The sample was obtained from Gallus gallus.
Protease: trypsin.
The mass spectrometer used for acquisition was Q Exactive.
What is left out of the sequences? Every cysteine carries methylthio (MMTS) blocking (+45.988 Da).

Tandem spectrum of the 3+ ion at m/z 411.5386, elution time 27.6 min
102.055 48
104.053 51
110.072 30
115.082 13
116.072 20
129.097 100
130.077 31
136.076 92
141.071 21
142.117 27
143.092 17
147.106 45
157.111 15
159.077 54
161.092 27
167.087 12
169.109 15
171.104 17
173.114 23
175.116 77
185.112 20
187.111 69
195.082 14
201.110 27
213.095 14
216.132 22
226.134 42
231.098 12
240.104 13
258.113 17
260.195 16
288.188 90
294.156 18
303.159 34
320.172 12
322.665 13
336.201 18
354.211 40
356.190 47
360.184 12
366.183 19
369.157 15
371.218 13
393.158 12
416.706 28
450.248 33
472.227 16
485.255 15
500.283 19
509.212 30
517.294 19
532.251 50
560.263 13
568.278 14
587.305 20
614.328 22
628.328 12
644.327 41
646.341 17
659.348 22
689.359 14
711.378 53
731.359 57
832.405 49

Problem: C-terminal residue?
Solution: Residue: arginine (R).

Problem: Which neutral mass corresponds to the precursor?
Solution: Multiplying (m/z − 1.00728) by 3 gives a neutral mass of 1231.594 Da.

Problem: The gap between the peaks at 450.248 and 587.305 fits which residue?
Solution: The observed gap, 137.057, agrees with the residue mass of histidine (H), 137.059.

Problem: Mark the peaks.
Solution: 102.055 (imm E) | 110.072 (imm H) | 294.156 (y4^2+) | 322.665 (y5^2+) | 366.183 (y6^2+) | 416.706 (y7^2+) | 450.248 (y3) | 472.227 (y8-H2O^2+) | 560.263 (y10^2+) | 587.305 (y4) | 644.327 (y5) | 731.359 (y6) | 832.405 (y7)

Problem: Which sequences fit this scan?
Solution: {"ITGETSGHFQR": "high"}

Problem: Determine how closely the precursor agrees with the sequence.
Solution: With a calculated m/z of 411.5388, the error comes to -0.5 ppm.

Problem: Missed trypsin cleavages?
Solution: It has none.